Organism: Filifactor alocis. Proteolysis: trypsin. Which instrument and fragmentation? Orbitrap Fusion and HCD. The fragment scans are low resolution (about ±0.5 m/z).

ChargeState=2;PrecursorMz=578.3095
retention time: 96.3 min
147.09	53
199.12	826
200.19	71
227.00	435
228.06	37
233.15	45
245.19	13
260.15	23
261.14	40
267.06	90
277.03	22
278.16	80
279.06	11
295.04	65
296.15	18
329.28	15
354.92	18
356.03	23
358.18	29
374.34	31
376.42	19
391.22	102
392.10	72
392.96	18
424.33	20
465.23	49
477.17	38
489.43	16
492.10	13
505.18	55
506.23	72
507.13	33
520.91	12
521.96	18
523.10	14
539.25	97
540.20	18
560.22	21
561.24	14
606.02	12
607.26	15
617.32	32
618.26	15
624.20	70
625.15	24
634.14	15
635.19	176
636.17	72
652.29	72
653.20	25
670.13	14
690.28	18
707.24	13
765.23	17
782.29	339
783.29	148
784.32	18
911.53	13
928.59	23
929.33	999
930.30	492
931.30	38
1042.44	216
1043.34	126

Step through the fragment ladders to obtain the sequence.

At charge 2+, a precursor m/z of 578.3095 gives a neutral mass of 1154.604 Da.

y ladder, starting at 19.018 for water plus a proton, read from the C-terminus:
y1 147.09: +128.07 = K/Q
y2 278.16: +131.07 = M
y3 391.22: +113.06 = L/I
y4 506.23: +115.01 = D
y5 635.19: +128.96 = E
y6 782.29: +147.10 = F
y7 929.33: +147.04 = F
y8 1042.44: +113.11 = L/I
From the last y ion to the whole peptide (MH+): 113.17 = L/I

The match is ILFFEDLMK (calculated mass 1154.605 Da). Note that the steps do not separate L from I or K from Q.

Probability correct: 99%
Peak labels:
- 147.09: y1
- 278.16: y2
- 391.22: y3
- 506.23: y4
- 635.19: y5
- 782.29: y6
- 929.33: y7
- 465.23: y7(2+)
- 1042.44: y8
- 227.00: b2
- 260.15: y2-H2O
- 261.14: y2-NH3
- 617.32: y5-H2O
- 356.03: b3-H2O
- 199.12: a2
- 507.13: y4 isotope
- 636.17: y5 isotope
- 783.29: y6 isotope
- 930.30: y7 isotope
- 1043.34: y8 isotope